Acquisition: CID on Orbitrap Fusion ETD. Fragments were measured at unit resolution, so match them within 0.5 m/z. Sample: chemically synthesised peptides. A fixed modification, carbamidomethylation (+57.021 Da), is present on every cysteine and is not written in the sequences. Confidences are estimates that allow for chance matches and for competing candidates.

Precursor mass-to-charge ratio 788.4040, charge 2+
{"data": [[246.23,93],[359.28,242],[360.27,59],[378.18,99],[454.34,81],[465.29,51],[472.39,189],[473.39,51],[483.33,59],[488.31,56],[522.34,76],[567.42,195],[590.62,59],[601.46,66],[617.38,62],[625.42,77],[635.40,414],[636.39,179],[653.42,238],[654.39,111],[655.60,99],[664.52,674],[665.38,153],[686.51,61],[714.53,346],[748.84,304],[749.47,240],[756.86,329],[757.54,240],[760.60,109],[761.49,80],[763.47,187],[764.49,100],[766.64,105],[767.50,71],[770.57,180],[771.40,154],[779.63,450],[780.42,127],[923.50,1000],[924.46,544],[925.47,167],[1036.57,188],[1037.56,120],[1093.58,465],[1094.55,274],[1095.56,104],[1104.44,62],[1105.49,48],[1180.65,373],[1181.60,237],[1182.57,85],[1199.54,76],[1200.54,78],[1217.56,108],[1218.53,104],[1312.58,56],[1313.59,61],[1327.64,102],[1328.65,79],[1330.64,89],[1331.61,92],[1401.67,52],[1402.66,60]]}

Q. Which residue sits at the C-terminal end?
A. R = arginine.

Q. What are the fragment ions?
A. y2 = 246.23, y3 = 359.28, y4 = 472.39, y5 = 635.40, y6 = 763.47, y7 = 923.50, y8 = 1036.57, y9 = 1093.58, y10 = 1180.65, y11 = 1327.64, y11²⁺ = 664.52, b4 = 483.33, b6 = 653.42, b9 = 1104.44, b10 = 1217.56, b11 = 1330.64, b12 = 1401.67, y4-H2O = 454.34, y5-H2O = 617.38, b3-H2O = 378.18, b4-H2O = 465.29, b5-H2O = 522.34, b10-H2O = 1199.54, b10-NH3 = 1200.54, b11-H2O = 1312.58, b11-NH3 = 1313.59, a6 = 625.42, precursor-H2O²⁺ = 779.63, y3 M+1 = 360.27, y4 M+1 = 473.39, y5 M+1 = 636.39, b6 M+1 = 654.39, y6 M+1 = 764.49, y7 M+1 = 924.46, y8 M+1 = 1037.56, y9 M+1 = 1094.55, b9 M+1 = 1105.49, y10 M+1 = 1181.60, b10 M+1 = 1218.53, y11 M+1 = 1328.65, b11 M+1 = 1331.61

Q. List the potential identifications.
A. FTFSGICQYLLAR (very high, 99%)

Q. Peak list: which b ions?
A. b4, b6, b9, b10, b11 and b12.

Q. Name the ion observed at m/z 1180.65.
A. m/z 1180.65 is y10: the last 10 residues (SGICQYLLAR), charge 1+.